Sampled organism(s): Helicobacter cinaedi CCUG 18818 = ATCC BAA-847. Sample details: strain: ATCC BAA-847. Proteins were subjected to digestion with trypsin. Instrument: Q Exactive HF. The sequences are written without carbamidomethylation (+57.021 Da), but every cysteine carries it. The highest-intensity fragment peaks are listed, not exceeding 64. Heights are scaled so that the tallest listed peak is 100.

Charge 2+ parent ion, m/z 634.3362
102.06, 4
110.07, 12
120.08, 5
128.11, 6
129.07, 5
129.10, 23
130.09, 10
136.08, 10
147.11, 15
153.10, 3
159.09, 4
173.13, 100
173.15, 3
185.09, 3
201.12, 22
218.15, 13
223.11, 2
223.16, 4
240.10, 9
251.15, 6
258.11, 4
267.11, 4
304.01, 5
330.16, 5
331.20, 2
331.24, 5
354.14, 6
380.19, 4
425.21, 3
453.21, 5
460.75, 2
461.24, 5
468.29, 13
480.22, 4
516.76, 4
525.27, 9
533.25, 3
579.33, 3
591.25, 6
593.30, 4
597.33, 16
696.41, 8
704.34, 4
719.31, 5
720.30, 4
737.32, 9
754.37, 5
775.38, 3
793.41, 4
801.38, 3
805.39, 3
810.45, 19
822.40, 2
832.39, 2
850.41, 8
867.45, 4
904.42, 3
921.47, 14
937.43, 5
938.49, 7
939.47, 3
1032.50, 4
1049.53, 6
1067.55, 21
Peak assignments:
173.13	a_2
129.10	y_1-H2O
201.12	b_2
1067.55	y_9
810.45	y_7
597.33	y_5
147.11	y_1
921.47	y_8-NH3
468.29	y_4
218.15	y_2
110.07	immonium H
130.09	y_1-NH3
240.10	internal-EQ-H2O
525.27	y_9-H2O 2+
696.41	y_6
938.49	y_8
251.15	internal-HI
1049.53	y_9-H2O
331.24	y_3
461.24	y_8-NH3 2+
330.16	b_3
937.43	b_8
380.19	internal-EHI
793.41	y_7-NH3
267.11	internal-EH
480.22	internal-NVEH
102.06	immonium E
516.76	b_9-H2O 2+
223.16	internal-HI-CO
1032.50	b_9-H2O
258.11	internal-EQ
579.33	y_5-H2O
460.75	y_8-H2O 2+
Proposed peptides:
1) SIEQNVEHIAK (99%)
Error: +0.8 ppm
Backbone bonds with an ion: 9 of 10
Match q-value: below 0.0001
Organism: Helicobacter cinaedi
Observed mass: 1266.658 Da
Order not shown by the fragments: S1-I2